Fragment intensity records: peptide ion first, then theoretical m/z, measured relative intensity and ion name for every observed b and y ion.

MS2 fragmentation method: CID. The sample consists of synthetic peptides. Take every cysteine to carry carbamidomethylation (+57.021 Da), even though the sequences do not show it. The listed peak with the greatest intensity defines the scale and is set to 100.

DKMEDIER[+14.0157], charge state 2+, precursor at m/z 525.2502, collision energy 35
189.135		4 y1
244.129		14 b2
318.177		5 y2
375.170		16 b3
431.261		22 y3
467.737		57 y7 2+
504.212		8 b4
546.288		23 y4
619.239		14 b5
675.331		53 y5
732.323		2 b6
806.371		100 y6
861.366		4 b7

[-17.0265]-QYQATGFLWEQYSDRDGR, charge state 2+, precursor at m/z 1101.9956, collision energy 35
347.167		12 y3
403.161		33 b3
474.198		17 b4
503.268		24 y4
563.250		8 y9 2+
575.246		20 b5
618.295		4 y5
632.267		18 b6
656.289		4 y10 2+
705.327		4 y6
712.831		8 y11 2+
779.336		28 b7
786.365		14 y12 2+
814.876		12 y13 2+
865.400		15 y14 2+
868.391		7 y7
892.420		21 b8
900.919		10 y15 2+
928.916		4 b15 2+
964.948		8 y16 2+
986.429		6 b16 2+
996.449		15 y8
1014.940		8 b17 2+
1046.480		12 y17 2+
1078.499		34 b9
1125.492		3 y9
1207.542		5 b10
1311.571		6 y10
1335.600		2 b11
1424.655		4 y11
1498.664		6 b12
1571.724		2 y12
1628.745		2 y13
1700.723		2 b14
1856.824		6 b15
1928.889		2 y16
1971.851		100 b16

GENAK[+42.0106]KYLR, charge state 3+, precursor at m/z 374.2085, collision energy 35
187.071		12 b2
288.203		2 y2
290.184		4 y4 2+
410.756		8 y6 2+
451.266		4 y3
467.777		100 y7 2+
542.257		2 b5